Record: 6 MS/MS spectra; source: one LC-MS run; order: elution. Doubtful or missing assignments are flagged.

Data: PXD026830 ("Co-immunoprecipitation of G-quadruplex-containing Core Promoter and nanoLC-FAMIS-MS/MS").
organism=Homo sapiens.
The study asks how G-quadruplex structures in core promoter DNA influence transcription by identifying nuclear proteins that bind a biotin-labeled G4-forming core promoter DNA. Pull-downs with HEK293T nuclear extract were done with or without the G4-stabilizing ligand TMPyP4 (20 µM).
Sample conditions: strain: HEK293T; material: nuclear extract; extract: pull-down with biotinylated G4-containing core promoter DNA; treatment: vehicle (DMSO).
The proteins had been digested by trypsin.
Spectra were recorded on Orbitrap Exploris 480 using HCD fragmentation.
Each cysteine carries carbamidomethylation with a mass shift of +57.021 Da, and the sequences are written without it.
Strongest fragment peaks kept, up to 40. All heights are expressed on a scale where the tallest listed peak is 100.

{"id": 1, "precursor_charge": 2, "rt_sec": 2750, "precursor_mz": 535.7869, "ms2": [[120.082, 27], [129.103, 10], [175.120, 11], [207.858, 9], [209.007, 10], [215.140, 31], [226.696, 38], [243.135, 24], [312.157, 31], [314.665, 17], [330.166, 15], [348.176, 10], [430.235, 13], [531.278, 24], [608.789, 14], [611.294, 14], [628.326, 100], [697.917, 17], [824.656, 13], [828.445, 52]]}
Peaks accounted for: 175.120 = y1 +R, 531.278 = y4 +PQM, 628.326 = y5 +P, 314.665 = y5++, 828.445 = y7 +SL, 243.135 = b2 +LE, 330.166 = b3 +S, 611.294 = y5-NH3, 312.157 = b3-H2O, 215.140 = a2
Hits: {"LESLPPQMR": "99%"}
Cleavages seen: 5 of 8
Order not fixed by the main ion series: L1-E2, P6-M8

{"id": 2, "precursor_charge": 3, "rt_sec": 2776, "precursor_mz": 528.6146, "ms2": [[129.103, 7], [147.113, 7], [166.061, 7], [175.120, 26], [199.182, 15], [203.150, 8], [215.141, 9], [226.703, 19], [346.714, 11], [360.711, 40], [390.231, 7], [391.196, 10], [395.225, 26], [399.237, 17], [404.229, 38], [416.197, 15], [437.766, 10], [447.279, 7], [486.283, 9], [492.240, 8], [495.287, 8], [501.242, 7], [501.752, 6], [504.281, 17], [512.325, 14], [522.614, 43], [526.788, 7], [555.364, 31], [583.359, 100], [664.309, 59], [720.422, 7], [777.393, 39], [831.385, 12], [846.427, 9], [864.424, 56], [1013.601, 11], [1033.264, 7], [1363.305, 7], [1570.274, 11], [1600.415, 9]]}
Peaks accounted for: 175.120 = y1 +R, 391.196 = y3 +SE, 504.281 = y4 +L, 664.309 = y5 +C, 777.393 = y6 +L, 864.424 = y7 +S, 501.242 = y8++ +H, 399.237 = b3 +RIE, 512.325 = b4 +I, 583.359 = b5 +A, 720.422 = b6 +H, 360.711 = b6++, 404.229 = b7++ +S, 846.427 = y7-H2O, 492.240 = y8-H2O++, 495.287 = b4-NH3, 395.225 = b7-H2O++, 555.364 = a5, 522.614 = parent-H2O+++
Hits: {"RIEIAHSLCLSER": "99%"}
Cleavages seen: 9 of 12
Order not fixed by the main ion series: R1-E3, S11-E12

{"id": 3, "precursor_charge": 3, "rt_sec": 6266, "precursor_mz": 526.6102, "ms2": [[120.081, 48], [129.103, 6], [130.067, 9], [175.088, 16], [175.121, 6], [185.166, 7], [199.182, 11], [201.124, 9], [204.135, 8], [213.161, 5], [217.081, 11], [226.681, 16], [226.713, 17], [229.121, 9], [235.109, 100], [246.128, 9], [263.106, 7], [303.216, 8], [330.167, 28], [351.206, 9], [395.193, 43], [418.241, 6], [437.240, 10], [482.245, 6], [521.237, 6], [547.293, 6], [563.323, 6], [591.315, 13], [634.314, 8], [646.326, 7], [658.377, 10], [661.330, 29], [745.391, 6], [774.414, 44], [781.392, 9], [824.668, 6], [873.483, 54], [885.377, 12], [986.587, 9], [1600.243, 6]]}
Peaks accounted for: 303.216 = y2 +RK, 418.241 = y3 +D, 547.293 = y4 +E, 661.330 = y5 +N, 774.414 = y6 +I, 873.483 = y7 +V, 437.240 = y7++, 986.587 = y8 +I, 658.377 = y11++ +TDL, 263.106 = b2 +DF, 129.103 = y1-H2O, 235.109 = a2, 185.166 = int(IV-CO), 201.124 = int(DL-CO), 213.161 = int(IV), 217.081 = int(TD), 229.121 = int(DL), 330.167 = int(TDL), 120.081 = Imm-F
Hits: {"DFTDLIVINEDRK": "99%"}
Cleavages seen: 8 of 12
Order not fixed by the main ion series: D1-F2, T3-L5, R12-K13

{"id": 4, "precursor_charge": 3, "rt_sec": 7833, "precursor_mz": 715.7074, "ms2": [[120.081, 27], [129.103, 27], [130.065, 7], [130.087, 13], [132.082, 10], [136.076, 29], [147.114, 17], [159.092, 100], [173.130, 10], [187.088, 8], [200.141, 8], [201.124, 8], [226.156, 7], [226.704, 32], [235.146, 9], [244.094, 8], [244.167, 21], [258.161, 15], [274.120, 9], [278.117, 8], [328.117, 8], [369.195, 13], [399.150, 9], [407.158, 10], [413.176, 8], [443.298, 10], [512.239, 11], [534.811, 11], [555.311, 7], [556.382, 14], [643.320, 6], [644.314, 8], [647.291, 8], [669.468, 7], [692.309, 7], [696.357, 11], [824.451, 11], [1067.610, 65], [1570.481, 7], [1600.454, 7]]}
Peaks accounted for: 147.114 = y1 +K, 244.167 = y2 +P, 443.298 = y4 +AK, 556.382 = y5 +L, 669.468 = y6 +L, 1067.610 = y10, 201.124 = b2 +LS, 129.103 = y1-H2O, 130.087 = y1-NH3, 226.156 = y2-H2O, 369.195 = b3-H2O, 173.130 = a2, 200.141 = int(AK), 244.094 = int(EN), 274.120 = int(SW), 278.117 = int(NY), 328.117 = int(PDD), 399.150 = int(PDDA), 407.158 = int(ENY), 512.239 = int(PDDAL), 136.076 = Imm-Y, 159.092 = Imm-W
Hits: {"LSWVENYWPDDALLAKPK": "90%"}
Cleavages seen: 7 of 17
Order not fixed by the main ion series: L1-S2, W3-W8, P9-A12, A15-K16

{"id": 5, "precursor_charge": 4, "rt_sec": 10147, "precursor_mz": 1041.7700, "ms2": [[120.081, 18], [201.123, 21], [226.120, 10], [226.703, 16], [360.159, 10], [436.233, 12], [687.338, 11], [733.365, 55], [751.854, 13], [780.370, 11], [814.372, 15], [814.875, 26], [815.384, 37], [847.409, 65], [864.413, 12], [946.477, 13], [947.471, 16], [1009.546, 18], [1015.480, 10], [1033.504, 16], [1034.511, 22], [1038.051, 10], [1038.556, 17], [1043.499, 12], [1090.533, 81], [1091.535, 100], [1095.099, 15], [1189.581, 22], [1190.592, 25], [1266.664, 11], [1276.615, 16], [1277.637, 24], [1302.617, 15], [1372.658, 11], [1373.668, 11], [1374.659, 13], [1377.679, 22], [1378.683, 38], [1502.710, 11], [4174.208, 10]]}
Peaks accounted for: 1009.546 = y17++, 1038.051 = y18++ +G, 1377.679 = b23++, 201.123 = a2, 120.081 = Imm-F, 1038.556 = y18++ M+1
Hits: {"EVPQHPSCLFFQYNTQLGPPYHILVDTNFINFSIK": "60%", "something else": "40%"}
Apparently also in the isolation window: TEQGGAHFSVSSLAEGSVTSVGSVNPAENFR/3 at m/z 1041.16, with 436.233 = y3, 733.365 = y6, 847.409 = y7, 946.477 = y8, 1033.504 = y9, 1090.533 = y10, 1372.658 = b14

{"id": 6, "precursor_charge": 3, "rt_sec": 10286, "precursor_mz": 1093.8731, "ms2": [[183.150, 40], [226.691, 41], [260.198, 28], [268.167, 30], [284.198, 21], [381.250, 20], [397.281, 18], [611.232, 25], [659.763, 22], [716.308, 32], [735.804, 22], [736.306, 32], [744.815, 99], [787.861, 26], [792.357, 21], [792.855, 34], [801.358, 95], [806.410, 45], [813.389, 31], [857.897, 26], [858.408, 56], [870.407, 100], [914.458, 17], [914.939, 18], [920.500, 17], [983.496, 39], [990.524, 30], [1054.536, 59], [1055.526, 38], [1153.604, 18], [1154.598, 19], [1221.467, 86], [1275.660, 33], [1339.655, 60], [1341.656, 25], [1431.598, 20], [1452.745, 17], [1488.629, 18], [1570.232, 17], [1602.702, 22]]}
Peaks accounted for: 260.198 = y2 +LK, 813.389 = y6, 870.407 = y7 +G, 983.496 = y8 +L, 1054.536 = y9 +A, 1153.604 = y10 +V, 1339.655 = y12 +GE, 1452.745 = y13 +L, 1221.467 = b11, 611.232 = b11++, 659.763 = b12++ +P, 1431.598 = b13 +I, 716.308 = b13++, 1488.629 = b14 +G, 744.815 = b14++, 801.358 = b15++ +L, 857.897 = b16++ +I, 806.410 = y7-CH4SO, 990.524 = y9-CH4SO, 1275.660 = y12-CH4SO, 735.804 = b14-H2O++, 736.306 = b14-NH3++, 792.357 = b15-H2O++, 792.855 = b15-NH3++, 268.167 = int(PIG), 284.198 = int(IGL), 381.250 = int(PIGL), 397.281 = int(IGLI), 1154.598 = y10 M+1
Hits: {"SANYCHTSQGDPIGLILLGEVALGNM[+15.9949]YELK": "90%"}
Cleavages seen: 14 of 29
Order not fixed by the main ion series: S1-D11, G19-E20, N25-E28, L29-K30